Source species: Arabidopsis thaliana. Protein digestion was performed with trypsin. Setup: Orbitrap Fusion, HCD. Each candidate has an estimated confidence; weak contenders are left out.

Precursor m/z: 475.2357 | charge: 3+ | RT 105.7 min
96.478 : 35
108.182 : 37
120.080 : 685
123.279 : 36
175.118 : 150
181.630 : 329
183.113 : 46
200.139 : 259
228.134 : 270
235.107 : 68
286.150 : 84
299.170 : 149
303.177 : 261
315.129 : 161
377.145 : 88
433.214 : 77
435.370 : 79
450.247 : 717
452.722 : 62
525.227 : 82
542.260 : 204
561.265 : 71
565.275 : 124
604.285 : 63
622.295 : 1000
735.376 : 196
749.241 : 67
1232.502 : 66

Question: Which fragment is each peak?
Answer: 175.118: y(1) | 303.177: y(3) | 450.247: y(4) | 565.275: y(5) | 622.295: y(6) | 735.376: y(7) | 228.134: b(2) | 299.170: b(3) | 542.260: b(5) | 286.150: y(3)-NH3 | 433.214: y(4)-NH3 | 604.285: y(6)-H2O | 525.227: b(5)-NH3 | 200.139: a(2) | 315.129: int(AQD) | 377.145: int(GDFG) | 120.080: imm F

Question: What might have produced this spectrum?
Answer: NLAQDFLGDFGAR (99%)